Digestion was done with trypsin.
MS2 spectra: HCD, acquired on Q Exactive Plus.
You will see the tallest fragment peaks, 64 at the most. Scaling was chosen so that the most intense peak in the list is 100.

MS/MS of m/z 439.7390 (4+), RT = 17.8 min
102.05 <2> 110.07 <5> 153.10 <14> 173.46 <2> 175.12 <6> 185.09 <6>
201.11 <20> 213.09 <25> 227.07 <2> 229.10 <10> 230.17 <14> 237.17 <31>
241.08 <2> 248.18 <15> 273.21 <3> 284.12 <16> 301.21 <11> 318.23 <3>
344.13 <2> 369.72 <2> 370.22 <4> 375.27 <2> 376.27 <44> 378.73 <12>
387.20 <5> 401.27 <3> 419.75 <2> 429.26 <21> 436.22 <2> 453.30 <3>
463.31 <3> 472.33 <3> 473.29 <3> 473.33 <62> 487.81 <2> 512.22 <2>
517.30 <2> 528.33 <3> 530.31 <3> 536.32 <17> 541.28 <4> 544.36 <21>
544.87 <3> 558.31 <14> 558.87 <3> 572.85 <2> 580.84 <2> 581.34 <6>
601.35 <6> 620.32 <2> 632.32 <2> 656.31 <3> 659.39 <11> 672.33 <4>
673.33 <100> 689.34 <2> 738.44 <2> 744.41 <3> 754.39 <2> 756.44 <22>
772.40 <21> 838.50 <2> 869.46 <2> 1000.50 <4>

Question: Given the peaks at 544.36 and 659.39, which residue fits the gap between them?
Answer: They sit 115.03 apart, and that matches aspartate (D) (residue mass 115.03).

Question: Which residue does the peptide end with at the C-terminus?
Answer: K = lysine.

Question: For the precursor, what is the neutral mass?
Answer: In daltons, 1754.927, from (m/z − 1.00728) × 4.

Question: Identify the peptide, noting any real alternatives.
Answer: {"(tmt)-AQEDVPMPDAPK(tmt)": "99%"}

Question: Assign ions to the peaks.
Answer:
* 102.05 = E immonium
* 185.09 = internal PD-CO
* 201.11 = internal PM-CO
* 213.09 = internal PD
* 229.10 = internal PM
* 230.17 = whole tag
* 237.17 = y2^2
* 273.21 = a1
* 284.12 = internal PDA
* 301.21 = b1
* 344.13 = internal MPD
* 369.72 = y5-H2O^2
* 376.27 = y1
* 378.73 = y5^2
* 401.27 = a2
* 429.26 = b2
* 473.33 = y2
* 512.22 = internal PMPDA
* 530.31 = a3
* 541.28 = b3-NH3
* 544.36 = y3
* 558.31 = b3
* 656.31 = b4-NH3
* 659.39 = y4
* 673.33 = b4
* 738.44 = y5-H2O
* 744.41 = a5
* 754.39 = b5-H2O
* 756.44 = y5
* 772.40 = b5
* 869.46 = b6
* 1000.50 = b7

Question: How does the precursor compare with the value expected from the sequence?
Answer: The theoretical m/z is 439.7392, which gives an error of -0.6 ppm.